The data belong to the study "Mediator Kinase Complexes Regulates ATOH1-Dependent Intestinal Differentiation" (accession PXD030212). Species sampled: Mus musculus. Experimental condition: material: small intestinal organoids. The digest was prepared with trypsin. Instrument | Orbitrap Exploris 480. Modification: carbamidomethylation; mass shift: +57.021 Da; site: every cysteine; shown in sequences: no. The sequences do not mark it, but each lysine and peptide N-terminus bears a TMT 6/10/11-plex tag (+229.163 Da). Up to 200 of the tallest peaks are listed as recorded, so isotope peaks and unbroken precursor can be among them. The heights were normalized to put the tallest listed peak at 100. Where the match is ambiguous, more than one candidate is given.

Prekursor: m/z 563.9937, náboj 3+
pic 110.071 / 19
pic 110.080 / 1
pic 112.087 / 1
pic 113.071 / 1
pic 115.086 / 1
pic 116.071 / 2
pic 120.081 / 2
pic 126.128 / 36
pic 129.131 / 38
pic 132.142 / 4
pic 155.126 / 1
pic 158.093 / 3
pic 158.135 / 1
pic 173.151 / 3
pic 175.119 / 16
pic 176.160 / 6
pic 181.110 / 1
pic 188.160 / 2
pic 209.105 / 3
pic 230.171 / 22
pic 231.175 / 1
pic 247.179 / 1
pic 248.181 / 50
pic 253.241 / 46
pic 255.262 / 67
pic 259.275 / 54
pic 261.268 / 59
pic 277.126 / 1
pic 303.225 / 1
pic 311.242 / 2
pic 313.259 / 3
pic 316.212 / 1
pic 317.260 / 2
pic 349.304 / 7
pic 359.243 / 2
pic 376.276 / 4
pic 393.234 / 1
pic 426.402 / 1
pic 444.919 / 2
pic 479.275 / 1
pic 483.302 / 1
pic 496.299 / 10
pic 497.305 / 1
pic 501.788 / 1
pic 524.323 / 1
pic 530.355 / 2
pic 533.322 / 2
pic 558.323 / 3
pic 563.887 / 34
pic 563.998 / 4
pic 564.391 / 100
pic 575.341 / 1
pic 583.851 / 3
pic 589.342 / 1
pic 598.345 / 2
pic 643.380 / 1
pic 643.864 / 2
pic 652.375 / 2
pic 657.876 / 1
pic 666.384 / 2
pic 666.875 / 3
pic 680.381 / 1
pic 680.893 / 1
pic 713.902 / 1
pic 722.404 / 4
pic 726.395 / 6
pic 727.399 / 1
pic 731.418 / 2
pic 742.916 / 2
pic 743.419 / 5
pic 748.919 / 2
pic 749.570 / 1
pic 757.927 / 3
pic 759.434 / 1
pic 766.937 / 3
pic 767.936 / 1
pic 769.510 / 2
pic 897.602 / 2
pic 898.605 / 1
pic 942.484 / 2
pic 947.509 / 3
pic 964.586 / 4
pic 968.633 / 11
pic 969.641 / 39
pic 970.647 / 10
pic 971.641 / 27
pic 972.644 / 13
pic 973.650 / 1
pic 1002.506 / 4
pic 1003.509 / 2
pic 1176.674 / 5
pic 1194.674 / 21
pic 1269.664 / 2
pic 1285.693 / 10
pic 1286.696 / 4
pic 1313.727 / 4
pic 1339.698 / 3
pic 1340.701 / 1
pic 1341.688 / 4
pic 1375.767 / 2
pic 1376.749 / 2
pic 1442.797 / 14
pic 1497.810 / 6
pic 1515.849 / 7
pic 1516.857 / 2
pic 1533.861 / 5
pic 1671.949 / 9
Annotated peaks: y1 +R at 175.12, y3 +AL at 359.24, y4 +H at 496.30, y6 +TE at 726.40, y8 +FE at 1002.51, y9 2+ +K at 680.38, b4 at 964.59, b5 2+ +T at 533.32, b6 +E at 1194.67, b9 +HAL at 1515.85, y1-NH3 at 158.09, y4-NH3 at 479.28, b5-H2O 2+ at 524.32, b6-H2O at 1176.67, b7-H2O at 1313.73, a1 at 303.23, parent-NH3 3+ at 558.32, parent 3+ at 564.00, immonium H at 110.07, immonium R-NH3 at 112.09, immonium F at 120.08, whole tag at 230.17, tag reporter at 126.13, tag reporter at 129.13, whole tag isotope at 231.18, y4 isotope at 497.31, y6 isotope at 727.40, y8 isotope at 1003.51, b9 isotope at 1516.86
Sequence: TKFETEHALR
Chance of being right: 0.99
Theoretical neutral mass: 1688.9615 Da | Mass error: -1.3 ppm | Matched intensity: 24% | Bond coverage: 7 of 9 | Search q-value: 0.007 | Source protein: Keratin, type I cytoskeletal 19 (Krt19, P19001) | Position in protein: 170-179 | Organism: Mus musculus